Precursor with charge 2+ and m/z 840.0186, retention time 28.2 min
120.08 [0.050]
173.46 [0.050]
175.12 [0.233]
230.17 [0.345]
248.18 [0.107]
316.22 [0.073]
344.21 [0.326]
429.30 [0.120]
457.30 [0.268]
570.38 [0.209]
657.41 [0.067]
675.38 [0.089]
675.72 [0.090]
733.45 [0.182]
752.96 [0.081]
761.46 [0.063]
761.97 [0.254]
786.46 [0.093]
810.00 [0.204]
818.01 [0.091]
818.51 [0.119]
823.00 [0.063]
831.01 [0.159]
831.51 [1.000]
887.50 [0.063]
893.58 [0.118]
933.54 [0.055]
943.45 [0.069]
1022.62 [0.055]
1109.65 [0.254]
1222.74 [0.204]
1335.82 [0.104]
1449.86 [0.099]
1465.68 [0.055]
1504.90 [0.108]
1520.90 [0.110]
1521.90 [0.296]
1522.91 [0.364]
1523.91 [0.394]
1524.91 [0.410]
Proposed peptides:
#1 (+229.16)-NLLSETIFK(+229.16)R (high)
Chemical formula: C71[13C]8H133N17[15N]2O20; Error: +2.6 ppm; Matched intensity: 54%; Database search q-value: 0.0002; From protein: A-kinase anchor protein 3 (AKAP3, O75969); Species: Homo sapiens; Neutral mass: 1678.023 Da; Stretches of unproven order: I7-K9
Annotation: 831.51 = parent-NH3^2+, 230.17 = tag ion, 344.21 = b1, 457.30 = b2, 1109.65 = y7, 175.12 = y1, 570.38 = b3, 1222.74 = y8, 831.01 = parent-H2O^2+, 429.30 = a2, 893.58 = y5, 1335.82 = y9, 786.46 = b5, 752.96 = b9^2+, 316.22 = a1, 657.41 = b4, 887.50 = b6, 1022.62 = y6, 120.08 = imm F

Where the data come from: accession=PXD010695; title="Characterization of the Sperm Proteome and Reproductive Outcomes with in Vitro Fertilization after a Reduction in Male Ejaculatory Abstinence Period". Taxon: Homo sapiens. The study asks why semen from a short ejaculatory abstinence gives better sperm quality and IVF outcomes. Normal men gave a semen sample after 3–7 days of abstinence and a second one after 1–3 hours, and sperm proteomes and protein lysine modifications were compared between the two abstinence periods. Sample conditions: material: sperm from semen; clinical group: normal. Proteins were subjected to digestion with trypsin. Fragmentation by HCD; spectra measured on Orbitrap Fusion.